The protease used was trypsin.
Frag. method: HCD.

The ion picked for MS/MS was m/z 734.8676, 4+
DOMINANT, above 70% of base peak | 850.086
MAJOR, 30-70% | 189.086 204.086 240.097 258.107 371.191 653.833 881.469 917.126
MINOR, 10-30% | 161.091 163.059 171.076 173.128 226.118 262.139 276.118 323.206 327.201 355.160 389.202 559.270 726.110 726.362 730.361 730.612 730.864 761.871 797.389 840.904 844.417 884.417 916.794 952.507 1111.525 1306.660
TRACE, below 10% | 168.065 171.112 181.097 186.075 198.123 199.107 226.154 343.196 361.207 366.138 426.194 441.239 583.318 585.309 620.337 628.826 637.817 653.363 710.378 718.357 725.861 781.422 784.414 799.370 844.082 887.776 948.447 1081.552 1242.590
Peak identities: 262.139 y2 +DK, 559.270 y5 +PAE, 784.414 y7 +PK, 881.469 y8 +P, 441.239 y8++, 952.507 y9 +A, 1081.552 y10 +E, 1306.660 y12 +PQ, 653.833 y12++, 718.357 y13++ +E, 761.871 y14++ +S, 797.389 y15++ +A, 840.904 y16++ +S, 884.417 y17++ +S, 948.447 y19++ +GA, 1111.525 y22++ +PTQ, 850.086 y25+++ +PTK, 887.776 y26+++ +L, 916.794 y27+++ +S, 189.086 b2 +ST, 276.118 b3 +S, 389.202 b4 +L, 585.309 b12++, 628.826 b13++ +S, 171.076 b2-H2O, 258.107 b3-H2O, 371.191 b4-H2O, 161.091 a2, 361.207 a4, 730.361 parent-H2O++++, 730.612 parent-NH3++++, 171.112 PT-CO internal, 181.097 PT-H2O internal, 198.123 PQ-CO internal, 199.107 PT internal, 226.118 PQ internal, 226.154 KP internal, 323.206 PPK internal, 327.201 PTK internal, 355.160 EPQ internal, 426.194 PQEA internal, 620.337 PPKPAE internal, 653.363 PTKPTQ internal, 730.864 parent-NH3++++ iso1, 917.126 y27+++ iso1
What it could be:
  STSLPTKPTQGASSASEPQEAPPKPAEDK [99%]
Modifications: none | Formula: C124H202N34O48 | Precursor error: +0.1 ppm | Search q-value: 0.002 | Stretches of unproven order: S1-T2, P5-K7, P8-Q10, G11-A12, P18-Q19, P23-K24, P25-E27, D28-K29